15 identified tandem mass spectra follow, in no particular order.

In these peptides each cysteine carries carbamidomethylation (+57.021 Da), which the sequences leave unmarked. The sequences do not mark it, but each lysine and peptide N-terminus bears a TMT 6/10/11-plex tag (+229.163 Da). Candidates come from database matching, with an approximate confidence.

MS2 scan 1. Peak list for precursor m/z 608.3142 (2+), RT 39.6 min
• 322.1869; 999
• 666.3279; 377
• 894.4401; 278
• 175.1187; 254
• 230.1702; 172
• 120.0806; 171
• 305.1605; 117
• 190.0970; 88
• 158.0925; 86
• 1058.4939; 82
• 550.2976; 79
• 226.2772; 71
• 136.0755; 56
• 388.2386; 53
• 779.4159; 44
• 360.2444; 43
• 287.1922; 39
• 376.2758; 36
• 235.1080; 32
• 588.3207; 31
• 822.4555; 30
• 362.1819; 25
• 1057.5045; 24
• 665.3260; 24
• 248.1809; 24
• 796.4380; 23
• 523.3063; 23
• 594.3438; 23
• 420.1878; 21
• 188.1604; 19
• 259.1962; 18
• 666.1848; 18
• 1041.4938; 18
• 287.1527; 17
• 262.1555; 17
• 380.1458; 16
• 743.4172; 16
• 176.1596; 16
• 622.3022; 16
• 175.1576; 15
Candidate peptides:
1. GTYDLDFR (high, 99%)
Error: +0.3 ppm; Explained intensity: 82%
Assignments: 120.08 (Imm-F); 136.08 (Imm-Y); 158.09 (y1-NH3); 175.12 (y1); 230.17 (tag ion); 259.20 (a1); 287.19 (b1); 305.16 (y2-NH3); 322.19 (y2); 360.24 (a2); 380.15 (int TYD); 388.24 (b2); 420.19 (y3-NH3); 523.31 (a3); 550.30 (y4); 665.33 (y5); 666.33 (b4); 779.42 (b5); 894.44 (b6)

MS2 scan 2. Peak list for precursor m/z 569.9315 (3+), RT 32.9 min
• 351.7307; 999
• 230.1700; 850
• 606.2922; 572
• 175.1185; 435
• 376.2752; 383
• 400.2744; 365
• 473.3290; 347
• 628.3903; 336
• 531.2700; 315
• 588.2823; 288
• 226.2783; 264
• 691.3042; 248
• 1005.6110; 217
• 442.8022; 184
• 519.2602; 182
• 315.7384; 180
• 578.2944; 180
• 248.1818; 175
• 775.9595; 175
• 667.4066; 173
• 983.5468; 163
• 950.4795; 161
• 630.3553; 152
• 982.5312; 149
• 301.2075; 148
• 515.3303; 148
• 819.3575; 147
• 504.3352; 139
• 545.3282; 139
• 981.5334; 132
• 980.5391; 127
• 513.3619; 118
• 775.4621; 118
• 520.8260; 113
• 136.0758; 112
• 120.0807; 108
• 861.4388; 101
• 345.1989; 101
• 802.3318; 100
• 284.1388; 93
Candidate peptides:
1. DSSSPWQCPVCR (high, 99%)
Error: +1.1 ppm; Explained intensity: 36%
Assignments: 175.12 (y1); 230.17 (tag ion); 345.20 (b1); 519.26 (b3); 531.27 (y4); 578.29 (a4); 588.28 (b4-H2O); 606.29 (b4); 691.30 (y5); 802.33 (y6-NH3); 819.36 (y6)

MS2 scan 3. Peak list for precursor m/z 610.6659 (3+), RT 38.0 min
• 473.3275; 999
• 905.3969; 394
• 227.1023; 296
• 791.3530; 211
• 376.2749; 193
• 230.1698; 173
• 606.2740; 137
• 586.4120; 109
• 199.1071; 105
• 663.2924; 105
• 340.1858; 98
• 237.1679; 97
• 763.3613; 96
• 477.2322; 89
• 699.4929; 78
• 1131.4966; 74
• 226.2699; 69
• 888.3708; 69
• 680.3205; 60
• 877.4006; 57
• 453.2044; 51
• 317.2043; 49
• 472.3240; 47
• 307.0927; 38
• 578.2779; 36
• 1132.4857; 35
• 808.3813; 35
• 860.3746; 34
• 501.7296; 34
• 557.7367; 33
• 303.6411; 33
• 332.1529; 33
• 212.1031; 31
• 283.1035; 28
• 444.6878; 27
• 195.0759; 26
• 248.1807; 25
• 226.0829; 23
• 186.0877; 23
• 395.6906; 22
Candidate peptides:
1. SCEGQNPELLPK (high, 99%)
Error: -0.0 ppm; Explained intensity: 84%
Assignments: 186.09 (int GQ); 199.11 (int PE-CO); 212.10 (int NP); 227.10 (int PE); 230.17 (tag ion); 237.17 (y2++); 317.20 (b1); 340.19 (int PEL); 376.27 (y1); 473.33 (y2); 477.23 (b2); 578.28 (a3); 586.41 (y3); 606.27 (b3); 663.29 (b4); 699.49 (y4); 763.36 (a5); 791.35 (b5); 877.40 (a6); 888.37 (b6-NH3); 905.40 (b6); 1131.50 (b8)

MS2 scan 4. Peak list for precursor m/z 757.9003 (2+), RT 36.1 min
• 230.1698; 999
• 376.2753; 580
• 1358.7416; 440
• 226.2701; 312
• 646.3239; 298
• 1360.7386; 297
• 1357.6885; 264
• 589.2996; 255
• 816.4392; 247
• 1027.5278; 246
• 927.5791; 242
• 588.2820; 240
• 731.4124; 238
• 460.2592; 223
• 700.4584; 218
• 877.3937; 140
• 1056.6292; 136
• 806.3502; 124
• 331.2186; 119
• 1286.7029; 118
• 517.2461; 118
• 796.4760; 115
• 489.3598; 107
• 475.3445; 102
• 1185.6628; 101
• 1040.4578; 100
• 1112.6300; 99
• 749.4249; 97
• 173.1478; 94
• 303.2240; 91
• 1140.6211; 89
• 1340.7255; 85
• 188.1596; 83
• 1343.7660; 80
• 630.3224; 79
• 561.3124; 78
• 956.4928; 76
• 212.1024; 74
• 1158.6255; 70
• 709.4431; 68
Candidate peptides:
1. NEDMSAYVK (high, 99%)
Error: +0.5 ppm; Explained intensity: 33%
Assignments: 230.17 (tag ion); 376.28 (y1); 475.34 (y2); 588.28 (b3); 709.44 (y4); 796.48 (y5); 806.35 (b5); 877.39 (b6); 1040.46 (b7)

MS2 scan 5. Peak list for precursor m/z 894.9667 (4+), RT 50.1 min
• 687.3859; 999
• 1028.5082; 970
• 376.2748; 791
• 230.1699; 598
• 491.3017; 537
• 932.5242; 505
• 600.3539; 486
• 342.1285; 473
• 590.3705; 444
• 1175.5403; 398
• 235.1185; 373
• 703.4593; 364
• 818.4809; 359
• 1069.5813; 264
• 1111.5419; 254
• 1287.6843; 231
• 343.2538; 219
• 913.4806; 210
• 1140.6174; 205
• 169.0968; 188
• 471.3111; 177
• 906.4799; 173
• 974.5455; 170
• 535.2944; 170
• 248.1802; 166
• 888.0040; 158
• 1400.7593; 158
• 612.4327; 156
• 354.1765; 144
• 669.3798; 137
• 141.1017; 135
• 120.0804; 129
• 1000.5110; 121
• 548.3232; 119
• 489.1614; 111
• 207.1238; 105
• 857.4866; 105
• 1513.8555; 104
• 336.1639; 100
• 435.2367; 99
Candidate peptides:
1. LQESPEDM(ox)PAGQTPHTVILFAHNDLVDK (high, 99%)
Error: +1.1 ppm; Explained intensity: 93%
Assignments: 120.08 (Imm-F); 141.10 (int PA-CO); 169.10 (int PA); 207.12 (int PH-CO); 230.17 (tag ion); 235.12 (int PH); 336.16 (int TPH); 342.13 (int PED); 343.25 (b1); 354.18 (int PAGQ); 376.27 (y1); 435.24 (int PHTV); 471.31 (b2); 489.16 (int PEDM(ox)); 491.30 (y2); 535.29 (y7++); 590.37 (y3); 600.35 (b3); 669.38 (b4-H2O); 687.39 (b4); 703.46 (y4); 818.48 (y5); 857.49 (y13++); 913.48 (b6); 932.52 (y6); 974.55 (y15++); 1000.51 (a7); 1028.51 (b7); 1069.58 (y7); 1111.54 (b8-CH4SO); 1140.62 (y8); 1175.54 (b8); 1287.68 (y9); 1400.76 (y10); 1513.86 (y11)

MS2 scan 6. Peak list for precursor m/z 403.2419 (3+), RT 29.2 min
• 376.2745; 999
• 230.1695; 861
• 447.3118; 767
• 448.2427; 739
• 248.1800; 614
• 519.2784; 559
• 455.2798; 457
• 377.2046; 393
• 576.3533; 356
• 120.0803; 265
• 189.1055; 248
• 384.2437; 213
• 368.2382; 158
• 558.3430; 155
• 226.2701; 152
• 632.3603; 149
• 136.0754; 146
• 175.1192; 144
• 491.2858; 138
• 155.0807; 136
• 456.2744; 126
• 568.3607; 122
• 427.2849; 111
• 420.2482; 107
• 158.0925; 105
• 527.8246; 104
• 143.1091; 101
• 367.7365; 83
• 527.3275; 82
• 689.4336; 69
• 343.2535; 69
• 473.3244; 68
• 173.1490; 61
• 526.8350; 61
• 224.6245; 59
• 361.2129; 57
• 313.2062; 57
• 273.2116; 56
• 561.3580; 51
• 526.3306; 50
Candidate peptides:
1. M(ox)AALEAK (high, 99%)
Error: -0.8 ppm; Explained intensity: 66%
Assignments: 230.17 (tag ion); 376.27 (y1); 377.20 (b1); 384.24 (b2-CH4SO); 420.25 (a2); 447.31 (y2); 448.24 (b2); 455.28 (b3-CH4SO); 491.29 (a3); 519.28 (b3); 558.34 (y3-H2O); 568.36 (b4-CH4SO); 576.35 (y3); 632.36 (b4); 689.43 (y4)

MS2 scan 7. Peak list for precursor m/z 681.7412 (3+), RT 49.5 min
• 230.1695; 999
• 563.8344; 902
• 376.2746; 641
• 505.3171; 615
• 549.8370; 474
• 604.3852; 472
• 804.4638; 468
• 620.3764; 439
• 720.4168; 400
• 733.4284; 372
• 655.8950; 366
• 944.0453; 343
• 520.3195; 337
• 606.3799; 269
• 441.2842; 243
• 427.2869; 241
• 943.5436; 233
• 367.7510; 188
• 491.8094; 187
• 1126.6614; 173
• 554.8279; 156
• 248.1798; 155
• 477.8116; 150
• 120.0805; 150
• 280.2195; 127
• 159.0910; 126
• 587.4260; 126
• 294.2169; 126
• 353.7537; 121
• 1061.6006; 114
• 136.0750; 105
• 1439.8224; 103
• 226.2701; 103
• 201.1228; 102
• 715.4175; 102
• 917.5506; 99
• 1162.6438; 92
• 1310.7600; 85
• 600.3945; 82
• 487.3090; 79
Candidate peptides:
1. KFFTGSLAEVEK (high, 99%)
Error: -0.1 ppm; Explained intensity: 76%
Assignments: 120.08 (Imm-F); 201.12 (int SL); 230.17 (tag ion); 294.22 (b1++); 367.75 (b2++); 376.27 (y1); 441.28 (b3++); 487.31 (y2-H2O); 491.81 (b4++); 505.32 (y2); 520.32 (b5++); 554.83 (b6-H2O++); 563.83 (b6++); 587.43 (b1); 604.39 (y3); 620.38 (b7++); 655.90 (b8++); 715.42 (y4-H2O); 720.42 (b9++); 733.43 (y4); 804.46 (y5); 917.55 (y6); 1061.60 (y8); 1126.66 (b6); 1162.64 (y9); 1439.82 (b9)

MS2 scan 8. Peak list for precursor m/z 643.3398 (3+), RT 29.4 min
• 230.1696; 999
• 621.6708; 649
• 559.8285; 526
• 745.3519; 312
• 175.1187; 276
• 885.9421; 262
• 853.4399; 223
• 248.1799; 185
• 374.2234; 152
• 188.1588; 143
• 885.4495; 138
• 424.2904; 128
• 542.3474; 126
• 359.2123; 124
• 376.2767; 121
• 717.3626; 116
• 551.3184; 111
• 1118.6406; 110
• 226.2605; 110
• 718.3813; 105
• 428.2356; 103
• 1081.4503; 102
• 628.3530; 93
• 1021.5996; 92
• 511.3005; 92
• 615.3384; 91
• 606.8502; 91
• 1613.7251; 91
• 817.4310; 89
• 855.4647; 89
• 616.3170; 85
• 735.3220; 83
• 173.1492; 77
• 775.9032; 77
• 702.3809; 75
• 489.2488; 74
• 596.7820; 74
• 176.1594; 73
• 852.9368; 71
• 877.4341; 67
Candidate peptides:
1. EMSEEMDKNK (fairly high, 90%)
Error: -1.2 ppm; Explained intensity: 22%
Assignments: 230.17 (tag ion); 359.21 (b1); 376.28 (y1); 424.29 (y3++); 1081.45 (b7)

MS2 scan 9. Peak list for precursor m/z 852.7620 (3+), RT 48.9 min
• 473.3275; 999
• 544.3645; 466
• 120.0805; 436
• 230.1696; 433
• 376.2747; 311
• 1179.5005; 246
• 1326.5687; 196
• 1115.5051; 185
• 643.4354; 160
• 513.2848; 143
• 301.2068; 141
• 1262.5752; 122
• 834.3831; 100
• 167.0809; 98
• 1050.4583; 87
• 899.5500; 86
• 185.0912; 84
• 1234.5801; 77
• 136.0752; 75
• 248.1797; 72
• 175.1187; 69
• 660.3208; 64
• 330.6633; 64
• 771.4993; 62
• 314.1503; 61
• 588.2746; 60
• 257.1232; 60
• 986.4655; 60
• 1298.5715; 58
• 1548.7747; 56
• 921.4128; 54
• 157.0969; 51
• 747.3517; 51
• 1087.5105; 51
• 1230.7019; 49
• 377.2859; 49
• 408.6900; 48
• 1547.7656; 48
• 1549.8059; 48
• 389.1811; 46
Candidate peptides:
1. APDM(ox)SSSEEFPSFGAQVAPK (high, 99%)
Error: +0.9 ppm; Explained intensity: 86%
Assignments: 120.08 (Imm-F); 157.10 (int PS-CO); 167.08 (int PS-H2O); 185.09 (int PS); 230.17 (tag ion); 257.12 (int GAQ); 301.21 (b1); 376.27 (y1); 389.18 (int PSFG); 473.33 (y2); 513.28 (b3); 544.36 (y3); 588.27 (int PSFGAQ); 643.44 (y4); 660.32 (b4); 747.35 (b5); 834.38 (b6); 899.55 (y7); 921.41 (b7); 986.47 (b8-CH4SO); 1050.46 (b8); 1115.51 (b9-CH4SO); 1179.50 (b9); 1230.70 (y10); 1262.58 (b10-CH4SO); 1298.57 (a10); 1326.57 (b10)

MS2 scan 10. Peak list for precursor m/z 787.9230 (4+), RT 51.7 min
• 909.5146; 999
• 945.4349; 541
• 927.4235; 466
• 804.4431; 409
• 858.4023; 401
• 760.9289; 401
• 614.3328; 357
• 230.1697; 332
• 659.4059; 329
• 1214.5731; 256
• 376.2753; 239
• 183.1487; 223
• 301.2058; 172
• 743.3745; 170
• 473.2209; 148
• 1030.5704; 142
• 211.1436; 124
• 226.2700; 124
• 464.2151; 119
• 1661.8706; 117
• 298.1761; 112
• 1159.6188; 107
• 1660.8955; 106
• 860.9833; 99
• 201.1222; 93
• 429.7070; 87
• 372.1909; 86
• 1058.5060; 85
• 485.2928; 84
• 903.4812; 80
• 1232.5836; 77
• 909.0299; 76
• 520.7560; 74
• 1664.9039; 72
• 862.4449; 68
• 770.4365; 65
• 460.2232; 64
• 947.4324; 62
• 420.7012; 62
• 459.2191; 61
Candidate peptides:
1. APSEEDSLSSVPISPYKDEPWK (high, 99%)
Error: +1.4 ppm; Explained intensity: 79%
Assignments: 183.15 (int PI-CO); 201.12 (int SL); 211.14 (int PI); 230.17 (tag ion); 298.18 (int PIS); 301.21 (b1); 376.28 (y1); 485.29 (b3); 614.33 (b4); 659.41 (y3); 743.37 (b5); 760.93 (y8++); 770.44 (y4-H2O); 804.44 (y9++); 858.40 (b6); 860.98 (y10++); 862.44 (int PYKDE); 903.48 (y5); 909.51 (y11++); 927.42 (b7-H2O); 945.43 (b7); 1214.57 (b10-H2O); 1232.58 (b10)

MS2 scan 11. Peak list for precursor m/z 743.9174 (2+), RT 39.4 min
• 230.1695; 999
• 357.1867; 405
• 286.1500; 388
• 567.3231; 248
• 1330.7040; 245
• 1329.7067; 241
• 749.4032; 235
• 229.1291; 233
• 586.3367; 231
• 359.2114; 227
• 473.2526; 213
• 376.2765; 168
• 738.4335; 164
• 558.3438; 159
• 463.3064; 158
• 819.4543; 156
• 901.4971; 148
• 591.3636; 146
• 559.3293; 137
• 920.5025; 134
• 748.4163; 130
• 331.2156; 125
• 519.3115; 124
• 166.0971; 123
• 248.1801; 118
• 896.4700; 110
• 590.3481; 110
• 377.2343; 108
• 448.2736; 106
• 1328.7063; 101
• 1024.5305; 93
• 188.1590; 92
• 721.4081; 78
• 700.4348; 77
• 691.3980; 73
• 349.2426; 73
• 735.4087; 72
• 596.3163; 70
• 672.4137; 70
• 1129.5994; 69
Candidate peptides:
1. ENLYFQSK (high, 99%)
Error: -2.1 ppm; Explained intensity: 48%
Assignments: 230.17 (tag ion); 331.22 (a1); 359.21 (b1); 376.28 (y1); 463.31 (y2); 473.25 (b2); 558.34 (a3); 586.34 (b3); 591.36 (y3); 721.41 (y4-NH3); 735.41 (prec-NH3++); 738.43 (y4); 749.40 (b4); 896.47 (b5); 901.50 (y5); 1024.53 (b6)

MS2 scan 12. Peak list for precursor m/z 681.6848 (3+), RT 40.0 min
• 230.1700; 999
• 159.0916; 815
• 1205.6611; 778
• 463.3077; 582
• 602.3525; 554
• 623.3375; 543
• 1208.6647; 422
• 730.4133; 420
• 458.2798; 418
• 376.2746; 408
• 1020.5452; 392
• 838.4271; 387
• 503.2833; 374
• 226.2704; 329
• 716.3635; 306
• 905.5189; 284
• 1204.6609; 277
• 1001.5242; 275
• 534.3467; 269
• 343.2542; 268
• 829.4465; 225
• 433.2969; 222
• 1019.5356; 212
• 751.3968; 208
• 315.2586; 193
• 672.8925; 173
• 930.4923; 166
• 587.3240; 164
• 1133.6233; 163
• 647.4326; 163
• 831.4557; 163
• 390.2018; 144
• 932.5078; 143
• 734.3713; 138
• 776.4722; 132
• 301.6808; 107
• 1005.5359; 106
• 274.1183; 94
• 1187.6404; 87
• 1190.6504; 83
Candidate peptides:
1. CIVQTTSWSQCSK (high, 99%)
Error: -0.2 ppm; Explained intensity: 53%
Assignments: 159.09 (Imm-W); 230.17 (tag ion); 274.12 (int SW); 376.27 (y1); 390.20 (b1); 463.31 (y2); 503.28 (b2); 602.35 (b3); 623.34 (y3); 730.41 (b4); 734.37 (y4-NH3); 751.40 (y4); 831.46 (b5); 838.43 (y5); 932.51 (b6); 1001.52 (b7-H2O); 1019.54 (b7)

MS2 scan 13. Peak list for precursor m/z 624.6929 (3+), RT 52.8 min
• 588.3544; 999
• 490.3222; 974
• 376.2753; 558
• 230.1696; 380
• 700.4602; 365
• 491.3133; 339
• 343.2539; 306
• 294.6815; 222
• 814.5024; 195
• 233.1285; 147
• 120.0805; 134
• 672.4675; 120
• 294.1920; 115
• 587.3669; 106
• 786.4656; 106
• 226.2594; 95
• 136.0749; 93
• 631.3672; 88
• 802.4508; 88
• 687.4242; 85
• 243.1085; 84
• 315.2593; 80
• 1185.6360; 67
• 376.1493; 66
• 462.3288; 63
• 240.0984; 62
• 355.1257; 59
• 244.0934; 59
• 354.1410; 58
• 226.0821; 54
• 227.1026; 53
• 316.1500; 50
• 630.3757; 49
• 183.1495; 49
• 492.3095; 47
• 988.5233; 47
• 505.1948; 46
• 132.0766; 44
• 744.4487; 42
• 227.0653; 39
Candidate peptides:
1. LFPLNQQDVPDK (high, 99%)
Error: +0.5 ppm; Explained intensity: 72%
Assignments: 120.08 (Imm-F); 230.17 (tag ion); 243.11 (int NQ); 244.09 (int QD); 294.68 (y3++); 315.26 (a1); 343.25 (b1); 376.28 (y1); 462.33 (a2); 490.32 (b2); 588.35 (y3); 672.47 (a4); 687.42 (y4); 700.46 (b4); 802.45 (y5); 814.50 (b5); 1185.64 (b8)

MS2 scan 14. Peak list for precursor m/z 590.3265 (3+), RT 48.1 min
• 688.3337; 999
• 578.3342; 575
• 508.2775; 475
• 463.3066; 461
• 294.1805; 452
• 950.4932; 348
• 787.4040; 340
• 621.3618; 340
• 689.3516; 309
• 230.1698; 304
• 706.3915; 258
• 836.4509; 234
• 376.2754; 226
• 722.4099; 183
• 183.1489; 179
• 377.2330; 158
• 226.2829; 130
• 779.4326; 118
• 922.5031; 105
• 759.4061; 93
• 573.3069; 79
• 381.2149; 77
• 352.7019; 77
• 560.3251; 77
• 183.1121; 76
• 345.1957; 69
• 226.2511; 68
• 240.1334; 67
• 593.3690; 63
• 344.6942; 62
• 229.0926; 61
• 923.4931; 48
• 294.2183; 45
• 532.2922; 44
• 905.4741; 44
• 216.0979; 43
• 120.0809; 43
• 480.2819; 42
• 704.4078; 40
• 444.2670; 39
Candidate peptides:
1. FMITGGNLQDSK (high, 99%)
Error: -1.0 ppm; Explained intensity: 54%
Assignments: 120.08 (Imm-F); 216.10 (int TGG); 229.09 (int GGN); 230.17 (tag ion); 344.69 (y4-H2O++); 376.28 (y1); 463.31 (y2); 480.28 (a2); 508.28 (b2); 560.33 (y3-H2O); 578.33 (y3); 593.37 (a3); 621.36 (b3); 706.39 (y4); 722.41 (b4); 779.43 (b5); 836.45 (b6); 922.50 (a7); 950.49 (b7)

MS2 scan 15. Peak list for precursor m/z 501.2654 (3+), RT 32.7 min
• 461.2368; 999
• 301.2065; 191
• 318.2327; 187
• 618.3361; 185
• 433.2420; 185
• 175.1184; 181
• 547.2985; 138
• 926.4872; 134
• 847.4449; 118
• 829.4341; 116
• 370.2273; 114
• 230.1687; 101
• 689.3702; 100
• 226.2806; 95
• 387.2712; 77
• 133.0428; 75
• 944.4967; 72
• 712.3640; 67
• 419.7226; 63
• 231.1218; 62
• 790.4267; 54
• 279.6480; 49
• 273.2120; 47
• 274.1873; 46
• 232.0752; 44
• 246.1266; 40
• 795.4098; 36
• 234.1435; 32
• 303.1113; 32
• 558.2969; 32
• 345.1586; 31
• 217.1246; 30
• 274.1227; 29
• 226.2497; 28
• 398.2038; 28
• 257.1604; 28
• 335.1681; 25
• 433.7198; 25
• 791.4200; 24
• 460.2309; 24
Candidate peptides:
1. ACPPGTAACLVR (high, 99%)
Error: -0.0 ppm; Explained intensity: 79%
Assignments: 133.04 (Imm-C(cam)); 175.12 (y1); 230.17 (tag ion); 232.08 (int AC); 246.13 (int CL-CO); 257.16 (y2-NH3); 273.21 (a1); 274.12 (int CL); 274.19 (y2); 301.21 (b1); 303.11 (int AAC); 345.16 (int ACL); 387.27 (y3); 398.20 (int PGTAA); 433.24 (a2); 461.24 (b2); 547.30 (y4); 618.34 (y5); 689.37 (y6); 712.36 (b5); 790.43 (y7); 829.43 (y8-H2O); 847.44 (y8); 926.49 (y9-H2O); 944.50 (y9)

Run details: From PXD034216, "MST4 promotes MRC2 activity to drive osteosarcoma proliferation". organism=Homo sapiens. Experimental condition: strain: SaOS-2; material: osteosarcoma cells; tmt mix: MST4 overexpression and empty vector control, three replicates each. The peptides result from digestion with trypsin. Spectra from Orbitrap Fusion, fragmentation method HCD.